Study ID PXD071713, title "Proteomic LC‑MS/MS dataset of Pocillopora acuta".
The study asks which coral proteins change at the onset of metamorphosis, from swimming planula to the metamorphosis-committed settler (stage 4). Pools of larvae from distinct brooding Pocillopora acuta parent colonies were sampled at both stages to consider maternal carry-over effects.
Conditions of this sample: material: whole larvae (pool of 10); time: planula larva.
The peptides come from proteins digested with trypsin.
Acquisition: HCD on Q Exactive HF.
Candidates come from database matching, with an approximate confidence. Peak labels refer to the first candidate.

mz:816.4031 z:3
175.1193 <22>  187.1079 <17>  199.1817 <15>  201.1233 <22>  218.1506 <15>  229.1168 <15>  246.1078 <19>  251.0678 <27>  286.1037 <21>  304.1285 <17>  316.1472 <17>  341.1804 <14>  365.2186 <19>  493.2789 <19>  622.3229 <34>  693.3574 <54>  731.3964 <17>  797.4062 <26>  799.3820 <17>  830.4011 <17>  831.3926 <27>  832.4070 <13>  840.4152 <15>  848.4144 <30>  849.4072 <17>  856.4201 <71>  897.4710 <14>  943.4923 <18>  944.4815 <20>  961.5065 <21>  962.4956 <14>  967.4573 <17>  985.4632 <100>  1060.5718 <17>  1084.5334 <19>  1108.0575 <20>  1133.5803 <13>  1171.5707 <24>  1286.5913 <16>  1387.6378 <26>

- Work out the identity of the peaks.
  * 218.1506 = y2+ +AK
* 365.2186 = y3+ +F
* 493.2789 = y4+ +Q
* 622.3229 = y5+ +E
* 693.3574 = y6+ +A
* 856.4201 = y7+ +Y
* 985.4632 = y8+ +E
* 1084.5334 = y9+ +V
* 1171.5707 = y10+ +S
* 1286.5913 = y11+ +D
* 1387.6378 = y12+ +T
* 246.1078 = b3+ +SGT
* 848.4144 = b8+
* 961.5065 = b9+ +L
* 1060.5718 = b10+ +V
* 201.1233 = y2-NH3+
* 967.4573 = y8-H2O+
* 341.1804 = b4-H2O+
* 830.4011 = b8-H2O+
* 831.3926 = b8-NH3+
* 943.4923 = b9-H2O+
* 944.4815 = b9-NH3+
* 187.1079 = int SV
* 229.1168 = int VE

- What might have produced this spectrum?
  SGTIFDNILVTDSVEYAEQFAK - confident, 99%

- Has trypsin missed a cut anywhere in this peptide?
  There are none.